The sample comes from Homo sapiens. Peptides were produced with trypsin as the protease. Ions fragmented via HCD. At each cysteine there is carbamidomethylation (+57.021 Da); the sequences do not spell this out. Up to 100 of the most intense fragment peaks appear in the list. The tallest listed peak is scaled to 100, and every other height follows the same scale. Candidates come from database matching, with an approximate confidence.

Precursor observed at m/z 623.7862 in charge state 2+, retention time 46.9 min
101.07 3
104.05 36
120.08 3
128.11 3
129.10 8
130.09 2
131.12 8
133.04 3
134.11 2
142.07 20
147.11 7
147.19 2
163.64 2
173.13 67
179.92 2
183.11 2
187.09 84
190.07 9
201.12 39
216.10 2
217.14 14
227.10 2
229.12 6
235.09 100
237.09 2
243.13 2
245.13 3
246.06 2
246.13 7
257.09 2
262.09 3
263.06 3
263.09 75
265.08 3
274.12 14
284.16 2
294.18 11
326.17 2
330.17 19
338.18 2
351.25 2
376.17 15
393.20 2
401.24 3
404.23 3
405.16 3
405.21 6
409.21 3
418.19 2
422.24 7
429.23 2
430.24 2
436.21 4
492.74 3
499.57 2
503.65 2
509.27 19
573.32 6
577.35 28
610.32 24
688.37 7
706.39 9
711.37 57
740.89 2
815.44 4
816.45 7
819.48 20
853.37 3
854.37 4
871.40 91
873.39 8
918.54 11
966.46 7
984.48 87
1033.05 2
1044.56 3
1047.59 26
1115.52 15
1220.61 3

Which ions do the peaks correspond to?
  147.11 y1
  294.18 y2
  422.24 y3
  509.27 y4
  610.32 y5
  711.37 y6
  871.40 y7
  436.21 y7^2
  984.48 y8
  492.74 y8^2
  1115.52 y9
  263.09 b2
  376.17 b3
  129.10 y1-H2O
  130.09 y1-NH3
  404.23 y3-H2O
  405.21 y3-NH3
  854.37 y7-NH3
  966.46 y8-H2O
  235.09 a2
  216.10 internal-SQ
  217.14 internal-ML-CO
  245.13 internal-ML
  246.13 internal-LC-CO
  262.09 internal-CT
  274.12 internal-LC
  405.16 internal-MLC
  418.19 internal-TTSQ
  101.07 immonium Q
  104.05 immonium M
  120.08 immonium F
  133.04 immonium C(cam)

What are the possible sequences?
MMLCTTSQFK, almost certain, 99%

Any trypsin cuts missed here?
No.

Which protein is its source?
CWF19-like protein 1 (CWF19L1, Q69YN2), residues 138 to 147.

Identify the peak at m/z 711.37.
m/z 711.37 is assigned as y6, that is, the last 6 residues (TTSQFK), charge 1+.

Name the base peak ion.
You are looking at a2 at m/z 235.09, which corresponds to the first 2 residues (MM), charge 1+, minus CO.